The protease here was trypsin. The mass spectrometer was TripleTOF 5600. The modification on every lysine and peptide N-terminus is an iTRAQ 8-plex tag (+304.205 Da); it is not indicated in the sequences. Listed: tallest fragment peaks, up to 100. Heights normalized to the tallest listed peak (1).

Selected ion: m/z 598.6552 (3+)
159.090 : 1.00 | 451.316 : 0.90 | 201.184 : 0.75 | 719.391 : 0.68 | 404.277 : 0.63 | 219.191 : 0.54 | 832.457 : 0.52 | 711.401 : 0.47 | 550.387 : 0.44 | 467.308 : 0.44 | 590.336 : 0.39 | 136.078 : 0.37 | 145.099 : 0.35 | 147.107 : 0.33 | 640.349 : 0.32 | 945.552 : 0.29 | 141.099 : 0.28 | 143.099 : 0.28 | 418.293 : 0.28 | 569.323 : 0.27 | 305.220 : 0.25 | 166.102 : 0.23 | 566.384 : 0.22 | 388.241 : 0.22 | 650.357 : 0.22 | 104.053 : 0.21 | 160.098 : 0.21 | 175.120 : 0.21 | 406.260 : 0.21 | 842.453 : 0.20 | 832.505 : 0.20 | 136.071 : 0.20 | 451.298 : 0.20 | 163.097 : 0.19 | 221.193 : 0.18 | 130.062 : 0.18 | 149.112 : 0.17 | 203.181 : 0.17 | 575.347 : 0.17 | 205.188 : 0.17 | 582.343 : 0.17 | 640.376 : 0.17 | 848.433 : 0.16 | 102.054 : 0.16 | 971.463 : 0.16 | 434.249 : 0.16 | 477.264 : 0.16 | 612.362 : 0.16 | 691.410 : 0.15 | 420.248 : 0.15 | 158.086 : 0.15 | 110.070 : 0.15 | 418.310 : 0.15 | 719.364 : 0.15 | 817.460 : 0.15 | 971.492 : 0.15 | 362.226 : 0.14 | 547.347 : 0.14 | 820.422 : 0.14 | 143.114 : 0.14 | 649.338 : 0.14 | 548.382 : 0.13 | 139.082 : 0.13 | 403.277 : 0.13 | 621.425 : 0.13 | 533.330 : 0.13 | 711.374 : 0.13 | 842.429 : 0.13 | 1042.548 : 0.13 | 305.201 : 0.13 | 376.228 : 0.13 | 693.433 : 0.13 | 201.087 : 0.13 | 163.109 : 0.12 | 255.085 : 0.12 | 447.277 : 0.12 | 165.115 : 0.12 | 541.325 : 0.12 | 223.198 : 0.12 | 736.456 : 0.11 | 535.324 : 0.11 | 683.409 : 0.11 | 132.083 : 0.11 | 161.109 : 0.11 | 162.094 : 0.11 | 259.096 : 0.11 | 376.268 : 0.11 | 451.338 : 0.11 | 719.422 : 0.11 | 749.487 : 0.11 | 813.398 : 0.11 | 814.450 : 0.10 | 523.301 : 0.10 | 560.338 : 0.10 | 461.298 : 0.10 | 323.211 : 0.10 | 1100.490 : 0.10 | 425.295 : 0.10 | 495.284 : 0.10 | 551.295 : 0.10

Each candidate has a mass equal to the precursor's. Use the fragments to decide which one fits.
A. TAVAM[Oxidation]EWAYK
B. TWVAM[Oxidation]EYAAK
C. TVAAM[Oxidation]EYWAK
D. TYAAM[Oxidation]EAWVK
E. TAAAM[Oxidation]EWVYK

The answer is TYAAM[Oxidation]EAWVK, option D.

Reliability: very likely
Fragment assignments: 159.090 is imm. W, 451.316 is y1, 711.401 is b4, 550.387 is y2, 136.078 is imm. Y, 640.349 is b3, 569.323 is b2, 104.053 is imm. M, 406.260 is b1, 102.054 is imm. E, 612.362 is a3, 541.325 is a2, 736.456 is y3
Probable co-eluting peptide: VADEILVQAVK (3+), giving 621.425 is y3, 719.391 is b4, 749.487 is y4, 945.552 is b6